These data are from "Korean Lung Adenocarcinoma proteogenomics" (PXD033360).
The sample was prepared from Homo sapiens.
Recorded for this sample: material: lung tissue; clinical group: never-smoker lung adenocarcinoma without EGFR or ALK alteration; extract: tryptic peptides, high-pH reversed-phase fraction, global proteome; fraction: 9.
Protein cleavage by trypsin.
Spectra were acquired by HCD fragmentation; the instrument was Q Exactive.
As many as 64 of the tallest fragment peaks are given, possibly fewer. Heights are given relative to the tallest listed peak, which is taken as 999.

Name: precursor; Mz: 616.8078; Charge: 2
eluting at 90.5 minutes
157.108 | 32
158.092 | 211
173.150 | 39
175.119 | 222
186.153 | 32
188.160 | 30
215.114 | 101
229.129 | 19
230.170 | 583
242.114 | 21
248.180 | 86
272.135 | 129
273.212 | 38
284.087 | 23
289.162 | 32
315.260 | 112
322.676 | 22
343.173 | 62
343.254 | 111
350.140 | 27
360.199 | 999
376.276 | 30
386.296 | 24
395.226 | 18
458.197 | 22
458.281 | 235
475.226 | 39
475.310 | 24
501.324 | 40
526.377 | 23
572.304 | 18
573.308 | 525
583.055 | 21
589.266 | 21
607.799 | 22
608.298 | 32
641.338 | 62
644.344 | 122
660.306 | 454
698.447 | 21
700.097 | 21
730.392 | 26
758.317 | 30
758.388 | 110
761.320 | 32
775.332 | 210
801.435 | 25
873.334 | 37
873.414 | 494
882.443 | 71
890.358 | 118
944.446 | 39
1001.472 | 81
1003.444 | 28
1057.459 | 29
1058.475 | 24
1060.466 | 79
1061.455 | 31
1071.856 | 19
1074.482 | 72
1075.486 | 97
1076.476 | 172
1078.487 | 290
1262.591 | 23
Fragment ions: {"y1": 175.119, "y3": 289.162, "y4": 360.199, "y5": 475.226, "y6": 589.266, "y7": 660.306, "y8": 775.332, "y9": 890.358, "b1": 343.254, "b2": 458.281, "b3": 573.308, "b4": 644.344, "b5": 758.388, "b6": 873.414, "b7": 944.446, "b8": 1001.472, "y1-H2O": 157.108, "y1-NH3": 158.092, "y2-NH3": 215.114, "y3-NH3": 272.135, "y4-NH3": 343.173, "y5-NH3": 458.197, "y9-NH3": 873.334, "a1": 315.260, "a5": 730.392, "p-H2O++": 607.799, "p-NH3++": 608.298, "tag ion": 230.170}
Candidate peptides:
1. [TMT6plex]-LDDANDAGGR: 99%
Modified residues: a TMT 6/10/11-plex tag on the N-terminus | Calculated mass: 1231.5996 Da | Mass error: +1.2 ppm | Protein match: DNA topoisomerase 2-alpha (TOP2A, P11388) | Location: 441-450 | Order not fixed by the main ion series: none